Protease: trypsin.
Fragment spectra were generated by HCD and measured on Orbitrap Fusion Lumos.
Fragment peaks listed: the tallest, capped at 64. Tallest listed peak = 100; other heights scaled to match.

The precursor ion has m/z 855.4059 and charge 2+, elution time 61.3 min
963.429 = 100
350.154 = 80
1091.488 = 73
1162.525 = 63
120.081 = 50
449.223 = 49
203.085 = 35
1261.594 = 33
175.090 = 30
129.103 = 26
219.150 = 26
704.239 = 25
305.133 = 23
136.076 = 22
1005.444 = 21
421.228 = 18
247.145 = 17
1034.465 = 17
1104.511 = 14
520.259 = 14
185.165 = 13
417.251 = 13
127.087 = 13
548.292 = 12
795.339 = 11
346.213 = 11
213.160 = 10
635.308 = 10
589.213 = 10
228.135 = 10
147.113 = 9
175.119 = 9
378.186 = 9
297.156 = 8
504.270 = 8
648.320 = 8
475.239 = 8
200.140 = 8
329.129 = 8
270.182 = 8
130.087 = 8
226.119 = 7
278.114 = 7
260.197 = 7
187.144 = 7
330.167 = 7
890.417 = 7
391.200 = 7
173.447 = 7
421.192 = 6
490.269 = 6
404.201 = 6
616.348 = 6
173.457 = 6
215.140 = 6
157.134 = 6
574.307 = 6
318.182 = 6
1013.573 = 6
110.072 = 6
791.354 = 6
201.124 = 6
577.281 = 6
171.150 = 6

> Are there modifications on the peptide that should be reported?
Yes, namely carbamidomethylation on C11.

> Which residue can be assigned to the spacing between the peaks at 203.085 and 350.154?
With a residue mass of 147.068, phenylalanine (F) matches the gap of 147.069.

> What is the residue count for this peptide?
Peptide length = 16 residues.

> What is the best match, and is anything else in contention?
AMFVVAGAPAC[Carbamidomethyl]MEDLK, probability 99%

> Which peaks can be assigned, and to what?
m/z 963.429: y8
m/z 350.154: b3
m/z 1091.488: y10
m/z 1162.525: y11
m/z 120.081: Imm-F
m/z 449.223: b4
m/z 203.085: b2
m/z 1261.594: y12
m/z 175.090: a2
m/z 129.103: y1-18
m/z 219.150: internal-FV-28
m/z 704.239: internal-PAC[Carbamidomethyl]MED
m/z 421.228: a4
m/z 247.145: internal-FV
m/z 1034.465: y9
m/z 417.251: internal-FVVA
m/z 548.292: b5
m/z 795.339: y6
m/z 346.213: internal-FVV
m/z 635.308: y5
m/z 589.213: internal-PAC[Carbamidomethyl]ME
m/z 228.135: internal-VAG
m/z 147.113: y1
m/z 378.186: internal-MFV
m/z 297.156: internal-AGAP
m/z 504.270: y4
m/z 329.129: internal-PAC[Carbamidomethyl]
m/z 270.182: internal-VVA
m/z 130.087: y1-17
m/z 226.119: internal-GAP
m/z 260.197: y2

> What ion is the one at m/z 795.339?
At m/z 795.339: y6, corresponding to the last 6 residues (CMEDLK), charge 1+.

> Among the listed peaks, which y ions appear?
y1, y2, y4, y5, y6, y8, y9, y10, y11 and y12.